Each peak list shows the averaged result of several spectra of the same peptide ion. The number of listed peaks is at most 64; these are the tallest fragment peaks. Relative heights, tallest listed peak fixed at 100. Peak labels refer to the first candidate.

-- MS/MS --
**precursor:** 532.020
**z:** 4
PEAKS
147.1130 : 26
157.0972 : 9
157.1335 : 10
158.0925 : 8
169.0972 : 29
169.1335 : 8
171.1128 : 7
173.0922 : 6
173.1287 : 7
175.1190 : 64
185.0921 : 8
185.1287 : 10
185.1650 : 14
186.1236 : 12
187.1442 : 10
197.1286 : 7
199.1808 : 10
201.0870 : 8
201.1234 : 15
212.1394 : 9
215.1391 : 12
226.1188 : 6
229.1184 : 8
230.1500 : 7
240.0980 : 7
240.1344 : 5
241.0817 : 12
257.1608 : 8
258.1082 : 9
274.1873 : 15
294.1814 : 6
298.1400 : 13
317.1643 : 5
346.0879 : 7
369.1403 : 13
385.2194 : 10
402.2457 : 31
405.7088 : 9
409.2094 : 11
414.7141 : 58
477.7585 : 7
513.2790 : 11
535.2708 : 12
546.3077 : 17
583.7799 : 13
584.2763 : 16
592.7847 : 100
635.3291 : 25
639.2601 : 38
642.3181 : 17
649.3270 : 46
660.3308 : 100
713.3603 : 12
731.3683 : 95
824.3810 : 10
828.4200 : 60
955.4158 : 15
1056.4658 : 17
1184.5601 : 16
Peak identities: [(158.0925, "y1-NH3"), (169.0972, "internal PA"), (169.1335, "internal PV-CO"), (173.0922, "internal AE-CO"), (175.1190, "y1"), (186.1236, "internal GK"), (197.1286, "internal PV"), (201.0870, "internal AE"), (201.1234, "internal DI-CO"), (212.1394, "b2-H2O"), (229.1184, "internal DI"), (230.1500, "b2"), (240.0980, "internal EQ-H2O"), (257.1608, "y2-NH3"), (258.1082, "internal EQ"), (274.1873, "y2"), (294.1814, "internal PPV"), (298.1400, "internal PAE"), (317.1643, "internal MGK"), (346.0879, "internal DDD"), (385.2194, "y3-NH3"), (402.2457, "y3"), (405.7088, "y7-H2O^2"), (409.2094, "internal PPVD"), (414.7141, "y7^2"), (477.7585, "b9^2"), (513.2790, "y4-H2O"), (535.2708, "b10^2"), (546.3077, "b5"), (583.7799, "b11-H2O^2"), (584.2763, "b11-NH3^2"), (592.7847, "b11^2"), (639.2601, "internal PPVDDD"), (642.3181, "y5-H2O"), (649.3270, "b12^2"), (660.3308, "y5"), (713.3603, "y6-H2O"), (731.3683, "y6"), (828.4200, "y7"), (1184.5601, "b11")]
Proposed sequence: KTMGKPPVDDDIPAEEQVR
ID confidence: 99%
Mods: none
Formula: C90H149N25O32S
Theoretical neutral mass: 2124.0521 Da
Cleavages seen: 11 of 18
Protein: Phosphoglycolate phosphatase (gph, P32662)
Location: 74-92
Protein's organism: Escherichia coli
Order not shown by the fragments: K1-T2, M3-K5, P6-D9

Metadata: The sample is from Escherichia coli. Ion dissociation was performed by HCD.